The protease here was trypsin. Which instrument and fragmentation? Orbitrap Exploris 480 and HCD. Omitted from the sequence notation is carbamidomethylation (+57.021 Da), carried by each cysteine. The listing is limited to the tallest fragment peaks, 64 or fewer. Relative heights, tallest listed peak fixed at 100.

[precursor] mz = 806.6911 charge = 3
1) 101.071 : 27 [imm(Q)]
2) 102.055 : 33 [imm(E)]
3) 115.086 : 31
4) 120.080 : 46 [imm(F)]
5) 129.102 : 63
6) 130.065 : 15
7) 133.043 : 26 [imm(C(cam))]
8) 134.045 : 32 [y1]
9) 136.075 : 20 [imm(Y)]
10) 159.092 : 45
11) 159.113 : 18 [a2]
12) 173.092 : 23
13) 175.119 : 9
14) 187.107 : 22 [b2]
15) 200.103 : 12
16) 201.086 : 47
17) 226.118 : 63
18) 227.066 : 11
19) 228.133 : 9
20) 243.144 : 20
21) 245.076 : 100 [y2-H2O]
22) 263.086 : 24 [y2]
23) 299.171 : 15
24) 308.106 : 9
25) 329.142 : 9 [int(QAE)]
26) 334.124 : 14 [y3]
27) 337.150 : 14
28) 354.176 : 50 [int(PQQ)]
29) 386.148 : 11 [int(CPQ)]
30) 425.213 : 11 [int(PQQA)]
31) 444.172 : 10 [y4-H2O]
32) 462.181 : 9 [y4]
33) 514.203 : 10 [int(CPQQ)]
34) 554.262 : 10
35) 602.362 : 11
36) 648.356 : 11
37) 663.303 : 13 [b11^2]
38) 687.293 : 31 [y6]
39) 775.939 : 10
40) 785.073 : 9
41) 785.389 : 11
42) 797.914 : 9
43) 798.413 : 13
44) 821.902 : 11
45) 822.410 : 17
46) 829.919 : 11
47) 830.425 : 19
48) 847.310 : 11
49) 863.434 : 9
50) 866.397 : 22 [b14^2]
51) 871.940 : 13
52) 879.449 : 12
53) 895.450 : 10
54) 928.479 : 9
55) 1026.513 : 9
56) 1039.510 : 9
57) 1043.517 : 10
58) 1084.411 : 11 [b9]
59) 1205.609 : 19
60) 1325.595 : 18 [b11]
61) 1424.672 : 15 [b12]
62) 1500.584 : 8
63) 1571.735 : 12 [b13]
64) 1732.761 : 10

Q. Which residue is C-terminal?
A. D (aspartate).

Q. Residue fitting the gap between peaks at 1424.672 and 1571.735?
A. The two peaks differ by 147.063; this matches phenylalanine (F), residue mass 147.068.

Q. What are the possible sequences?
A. VSDDEFNNYKLVFCPQQAED (0.99)

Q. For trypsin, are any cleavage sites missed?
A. After K10; 1 in total.